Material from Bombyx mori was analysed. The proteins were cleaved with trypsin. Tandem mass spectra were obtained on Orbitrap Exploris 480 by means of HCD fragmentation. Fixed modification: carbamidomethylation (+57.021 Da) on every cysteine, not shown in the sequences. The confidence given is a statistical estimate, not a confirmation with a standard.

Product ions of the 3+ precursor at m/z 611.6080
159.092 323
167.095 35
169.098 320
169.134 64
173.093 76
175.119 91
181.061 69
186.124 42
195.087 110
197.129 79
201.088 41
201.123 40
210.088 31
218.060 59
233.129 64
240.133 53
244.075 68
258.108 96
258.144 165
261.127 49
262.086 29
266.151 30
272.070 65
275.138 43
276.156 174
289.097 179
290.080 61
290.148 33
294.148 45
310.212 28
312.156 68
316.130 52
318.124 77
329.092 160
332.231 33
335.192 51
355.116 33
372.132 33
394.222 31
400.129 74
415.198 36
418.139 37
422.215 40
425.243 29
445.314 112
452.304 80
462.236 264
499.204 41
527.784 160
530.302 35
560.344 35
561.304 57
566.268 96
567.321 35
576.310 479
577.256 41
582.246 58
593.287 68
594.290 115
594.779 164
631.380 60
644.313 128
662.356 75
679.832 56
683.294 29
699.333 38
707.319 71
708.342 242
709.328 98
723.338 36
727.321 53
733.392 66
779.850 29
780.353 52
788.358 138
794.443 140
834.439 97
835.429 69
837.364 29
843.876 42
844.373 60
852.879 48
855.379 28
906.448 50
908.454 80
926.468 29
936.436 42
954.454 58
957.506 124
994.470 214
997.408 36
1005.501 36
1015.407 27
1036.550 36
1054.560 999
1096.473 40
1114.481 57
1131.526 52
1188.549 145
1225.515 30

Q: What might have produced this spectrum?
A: {"GAECGAVGHCTATVWEK": 0.99}

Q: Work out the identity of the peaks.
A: 276.156 = y2 +EK | 462.236 = y3 +W | 561.304 = y4 +V | 662.356 = y5 +T | 733.392 = y6 +A | 834.439 = y7 +T | 994.470 = y8 +C | 1131.526 = y9 +H | 566.268 = y9++ | 1188.549 = y10 +G | 594.779 = y10++ | 644.313 = y11++ +V | 679.832 = y12++ +A | 708.342 = y13++ +G | 788.358 = y14++ +C | 852.879 = y15++ +E | 258.108 = b3 +GAE | 418.139 = b4 +C | 258.144 = y2-H2O | 699.333 = y13-H2O++ | 779.850 = y14-NH3++ | 843.876 = y15-H2O++ | 844.373 = y15-NH3++ | 400.129 = b4-H2O | 289.097 = int CGA | 355.116 = int GHC | 415.198 = int VWE | 159.092 = imm(W) | 780.353 = y14-NH3++ isotope
Probable co-eluting peptide: APPYYADLGKK, charge 2, m/z 611.83; its peaks: 169.098 = b2 | 266.151 = b3 | 332.231 = y3 | 445.314 = y4 | 560.344 = y5 | 631.380 = y6 | 794.443 = y7 | 957.506 = y8 | 1054.560 = y9